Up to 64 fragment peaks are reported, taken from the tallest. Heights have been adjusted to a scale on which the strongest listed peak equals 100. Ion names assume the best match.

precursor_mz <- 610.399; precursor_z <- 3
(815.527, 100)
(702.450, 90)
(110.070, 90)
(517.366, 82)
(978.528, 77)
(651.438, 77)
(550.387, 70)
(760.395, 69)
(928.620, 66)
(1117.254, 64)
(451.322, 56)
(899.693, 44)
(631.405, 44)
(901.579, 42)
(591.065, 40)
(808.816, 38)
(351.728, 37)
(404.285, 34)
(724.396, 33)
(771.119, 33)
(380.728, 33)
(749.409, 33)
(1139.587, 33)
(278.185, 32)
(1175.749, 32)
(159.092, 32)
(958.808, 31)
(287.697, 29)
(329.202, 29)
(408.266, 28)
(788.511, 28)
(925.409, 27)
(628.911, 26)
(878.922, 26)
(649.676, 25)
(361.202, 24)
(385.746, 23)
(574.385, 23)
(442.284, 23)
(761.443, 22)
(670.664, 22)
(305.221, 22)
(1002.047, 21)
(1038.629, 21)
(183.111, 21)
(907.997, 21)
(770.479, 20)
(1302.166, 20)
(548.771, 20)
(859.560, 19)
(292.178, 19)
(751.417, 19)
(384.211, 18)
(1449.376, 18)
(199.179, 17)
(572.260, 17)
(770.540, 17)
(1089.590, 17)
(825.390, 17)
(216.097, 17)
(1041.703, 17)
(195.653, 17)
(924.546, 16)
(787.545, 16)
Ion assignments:
110.070,imm H
385.746,y4-H2O++
404.285,b1
442.284,y5-H2O++
451.322,y1
517.366,b2
550.387,y2
574.385,b3
631.405,b9-H2O++
651.438,y3
702.450,b4
770.479,y4-H2O
815.527,b5
901.579,y5
928.620,b6
1041.703,b7
Suggested sequence: [+304.2071]-VIGQLLLHTVK[+304.2071]
Posterior probability: 0.99
Modifications: a TMTpro tag on the N-terminus and a TMTpro tag on K11
Molecular formula: C73[13C]14H151N17[15N]4O20
Monoisotopic mass: 1828.1795 Da
Intensity explained: 39%
Bonds covered: 10 of 10
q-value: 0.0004
Source protein: E3 ubiquitin-protein ligase RNF149 (RNF149, Q8NC42)
Organism: Homo sapiens
Measured neutral mass: 1828.175 Da
Residues the ladder does not order: none

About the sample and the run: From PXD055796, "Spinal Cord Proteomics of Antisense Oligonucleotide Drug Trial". Sample species: Homo sapiens. Recorded for this sample: run type: fraction series; material: spinal cord tissue; extract: high-pH reversed-phase peptide fraction; fraction: 57. The peptides result from digestion with trypsin. The spectra come from Orbitrap Astral, and fragmentation was by HCD.